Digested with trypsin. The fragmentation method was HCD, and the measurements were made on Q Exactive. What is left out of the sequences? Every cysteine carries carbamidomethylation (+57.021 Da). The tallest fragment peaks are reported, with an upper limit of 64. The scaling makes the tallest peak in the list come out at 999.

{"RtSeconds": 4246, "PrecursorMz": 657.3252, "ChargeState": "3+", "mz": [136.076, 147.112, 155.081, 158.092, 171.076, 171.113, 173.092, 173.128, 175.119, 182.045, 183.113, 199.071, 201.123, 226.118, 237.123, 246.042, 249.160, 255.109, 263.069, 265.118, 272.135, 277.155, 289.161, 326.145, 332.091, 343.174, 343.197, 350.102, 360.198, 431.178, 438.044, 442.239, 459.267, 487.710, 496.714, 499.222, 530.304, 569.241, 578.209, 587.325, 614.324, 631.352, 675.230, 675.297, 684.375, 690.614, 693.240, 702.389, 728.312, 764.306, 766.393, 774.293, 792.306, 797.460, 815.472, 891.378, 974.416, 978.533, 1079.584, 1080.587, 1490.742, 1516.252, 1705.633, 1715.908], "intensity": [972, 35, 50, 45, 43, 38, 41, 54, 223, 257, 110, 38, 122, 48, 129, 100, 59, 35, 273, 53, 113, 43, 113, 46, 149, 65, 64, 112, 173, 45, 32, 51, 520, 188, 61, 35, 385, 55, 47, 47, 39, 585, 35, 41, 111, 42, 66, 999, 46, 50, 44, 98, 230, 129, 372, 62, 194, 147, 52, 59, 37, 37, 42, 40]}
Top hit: DM[Oxidation]SLDDVVTYIATAVANR
Assignment confidence: secure
Modified residues: oxidation on M2 | Chemical formula: C83H136N22O31S | Share of listed intensity explained: 85% | Bonds covered: 15 of 17 | Neutral mass: 1968.954 Da | Order not shown by the fragments: D1-M2, L4-D5
Assignments: 702.39 = y7, 136.08 = Imm-Y, 631.35 = y6, 459.27 = y4, 530.30 = y5, 815.47 = y8, 263.07 = b2, 792.31 = b7, 175.12 = y1, 974.42 = b9-H2O, 360.20 = y3, 332.09 = b3-H2O, 978.53 = y9, 237.12 = int. TY-CO, 797.46 = y8-H2O, 201.12 = int. SL, 272.14 = y2-NH3, 289.16 = y2, 350.10 = b3, 684.38 = y7-H2O, 183.11 = int. SL-H2O, 774.29 = b7-H2O, 693.24 = b6, 343.17 = y3-NH3, 343.20 = int. ATAV, 891.38 = b8, 249.16 = int. YI-CO, 1080.59 = y10 isotope, 173.13 = int. SL-CO, 265.12 = int. TY, 1079.58 = y10, 442.24 = y4-NH3, 155.08 = int. AT-H2O, 578.21 = b5, 728.31 = b7-CH4SO, 158.09 = y1-NH3, 431.18 = int. SLDD, 277.16 = int. YI, 173.09 = int. AT, 614.32 = y6-NH3, 199.07 = b2-CH4SO, 171.11 = int. AV, 1490.74 = y14-NH3, 675.23 = b6-H2O